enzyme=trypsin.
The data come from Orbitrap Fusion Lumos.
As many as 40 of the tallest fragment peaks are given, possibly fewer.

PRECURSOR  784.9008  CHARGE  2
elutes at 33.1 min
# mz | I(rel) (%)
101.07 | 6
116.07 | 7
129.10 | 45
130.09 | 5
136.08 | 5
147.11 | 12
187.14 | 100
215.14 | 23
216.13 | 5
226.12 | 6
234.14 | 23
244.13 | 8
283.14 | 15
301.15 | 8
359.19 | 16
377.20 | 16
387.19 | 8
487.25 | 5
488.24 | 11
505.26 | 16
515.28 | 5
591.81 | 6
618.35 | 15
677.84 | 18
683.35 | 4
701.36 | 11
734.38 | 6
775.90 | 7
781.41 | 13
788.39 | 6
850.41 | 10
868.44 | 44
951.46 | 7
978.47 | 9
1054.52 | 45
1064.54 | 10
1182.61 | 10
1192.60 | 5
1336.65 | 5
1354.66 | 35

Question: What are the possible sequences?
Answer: TIGDKWSYLQE[Methyl]SK
P(correct): 90%

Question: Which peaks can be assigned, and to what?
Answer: immonium Q 101.07, y1-H2O+ 129.10, y1-NH3+ 130.09, immonium Y 136.08, y1+ 147.11, a2+ 187.14, b2+ 215.14, y2-H2O+ 216.13, y2+ 234.14, internal DK 244.13, internal GDK 301.15, y3-H2O+ 359.19, y3+ 377.20, b4+ 387.19, y4-H2O+ 487.25, y4-NH3+ 488.24, y4+ 505.26, b5+ 515.28, y9++ 591.81, y5+ 618.35, y11++ 677.84, b6-H2O+ 683.35, b6+ 701.36, y12++ 734.38, precursor-H2O++ 775.90, y6+ 781.41, b7+ 788.39, y7+ 868.44, b8+ 951.46, y8+ 1054.52, b9+ 1064.54, y9+ 1182.61, b10+ 1192.60, y11-H2O+ 1336.65, y11+ 1354.66